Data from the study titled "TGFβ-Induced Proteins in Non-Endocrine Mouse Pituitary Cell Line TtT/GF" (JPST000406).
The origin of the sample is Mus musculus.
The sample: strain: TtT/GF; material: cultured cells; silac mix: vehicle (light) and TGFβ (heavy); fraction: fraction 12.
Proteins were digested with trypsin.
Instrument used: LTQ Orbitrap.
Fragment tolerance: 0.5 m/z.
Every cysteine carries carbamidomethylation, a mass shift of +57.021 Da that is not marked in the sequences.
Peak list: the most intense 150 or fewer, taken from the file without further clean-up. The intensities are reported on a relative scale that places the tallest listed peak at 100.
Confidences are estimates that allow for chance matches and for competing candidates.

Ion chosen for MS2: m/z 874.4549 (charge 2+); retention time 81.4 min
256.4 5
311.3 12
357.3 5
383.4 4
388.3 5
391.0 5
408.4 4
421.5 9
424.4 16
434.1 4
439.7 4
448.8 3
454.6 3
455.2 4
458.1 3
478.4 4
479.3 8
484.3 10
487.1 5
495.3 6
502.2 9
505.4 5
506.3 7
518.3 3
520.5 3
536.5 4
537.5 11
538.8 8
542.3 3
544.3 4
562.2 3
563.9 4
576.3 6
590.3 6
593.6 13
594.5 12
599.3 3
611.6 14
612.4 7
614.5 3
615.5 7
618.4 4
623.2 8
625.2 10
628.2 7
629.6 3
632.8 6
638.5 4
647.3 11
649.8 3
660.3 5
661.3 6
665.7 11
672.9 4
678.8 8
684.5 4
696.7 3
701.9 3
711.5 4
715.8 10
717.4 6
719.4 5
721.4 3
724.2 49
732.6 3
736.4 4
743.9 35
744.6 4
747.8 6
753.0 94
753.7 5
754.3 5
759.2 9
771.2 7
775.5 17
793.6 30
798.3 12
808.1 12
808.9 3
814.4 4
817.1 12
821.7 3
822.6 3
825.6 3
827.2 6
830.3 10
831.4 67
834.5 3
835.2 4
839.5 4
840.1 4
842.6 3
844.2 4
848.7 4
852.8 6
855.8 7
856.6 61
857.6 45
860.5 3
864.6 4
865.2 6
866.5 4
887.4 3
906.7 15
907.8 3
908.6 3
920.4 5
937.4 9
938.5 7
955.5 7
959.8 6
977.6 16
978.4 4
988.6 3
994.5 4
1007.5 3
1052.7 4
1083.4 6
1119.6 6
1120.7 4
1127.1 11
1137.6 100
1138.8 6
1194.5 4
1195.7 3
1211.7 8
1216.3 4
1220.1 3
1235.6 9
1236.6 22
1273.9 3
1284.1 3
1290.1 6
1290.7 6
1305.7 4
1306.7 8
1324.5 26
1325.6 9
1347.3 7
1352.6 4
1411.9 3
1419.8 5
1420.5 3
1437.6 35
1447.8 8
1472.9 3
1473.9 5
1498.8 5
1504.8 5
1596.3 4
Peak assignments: 311.3 y3, 424.4 y4, 484.3 a5, 495.3 b5-NH3, 537.5 y5, 611.6 b6, 612.4 b6 13C, 665.7 y6, 724.2 y13++, 753.0 y14++, 754.3 b7-NH3, 775.5 y7-H2O, 793.6 y7, 808.1 y15-H2O++, 817.1 y15++, 906.7 y8, 907.8 y8 13C, 937.4 b9-H2O, 955.5 b9, 959.8 y9-H2O, 977.6 y9, 978.4 y9 13C, 1083.4 b10, 1137.6 y10, 1194.5 b11-NH3, 1195.7 b11-NH3 13C, 1211.7 b11, 1236.6 y11, 1306.7 b12-H2O, 1324.5 b12, 1325.6 b12 13C, 1419.8 b13-H2O, 1437.6 b13, 1447.8 y13
Call: DQGPNVCALQQILGTK[Label:13C(6)]
Match confidence: 99%
Competing matches: none
PTMs: a heavy SILAC label on K16
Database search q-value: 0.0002
Protein match: Periostin (Postn, Q62009)
Residues: 40-55
Observed mass: 1746.895 Da
Order not shown by the fragments: P4-N5, G14-K16